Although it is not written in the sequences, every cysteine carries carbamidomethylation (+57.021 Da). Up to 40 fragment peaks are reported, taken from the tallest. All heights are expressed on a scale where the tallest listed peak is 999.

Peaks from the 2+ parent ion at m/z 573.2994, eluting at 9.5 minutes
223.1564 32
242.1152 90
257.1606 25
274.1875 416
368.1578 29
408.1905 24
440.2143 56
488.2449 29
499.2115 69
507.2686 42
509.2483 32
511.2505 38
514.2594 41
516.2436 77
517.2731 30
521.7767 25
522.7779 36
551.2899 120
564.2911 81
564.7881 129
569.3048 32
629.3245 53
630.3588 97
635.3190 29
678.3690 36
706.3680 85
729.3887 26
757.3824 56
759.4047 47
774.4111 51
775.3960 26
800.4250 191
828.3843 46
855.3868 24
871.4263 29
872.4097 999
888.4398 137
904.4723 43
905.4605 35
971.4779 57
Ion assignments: {"274.19": "y2 +VR", "517.27": "y4 +QD", "630.36": "y5 +I", "759.40": "y6 +E", "888.44": "y7 +E", "522.78": "y8(2+) +R", "516.24": "b4", "629.32": "b5 +I", "757.38": "b6 +Q", "872.41": "b7 +D", "971.48": "b8 +V", "257.16": "y2-NH3", "871.43": "y7-NH3", "514.26": "y8-NH3(2+)", "499.21": "b4-NH3", "855.39": "b7-NH3", "488.24": "a4", "729.39": "a6", "564.29": "prec-H2O(2+)", "564.79": "prec-NH3(2+)"}
What it could be:
  TREEIQDVR, very strong
Modified residues: none
Matched intensity: 70%
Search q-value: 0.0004
Order not fixed by the main ion series: none

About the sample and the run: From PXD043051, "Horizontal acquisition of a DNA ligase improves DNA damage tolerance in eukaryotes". The sample was obtained from Adineta vaga. Digestion of the proteins employed trypsin. Acquisition was done on timsTOF Pro.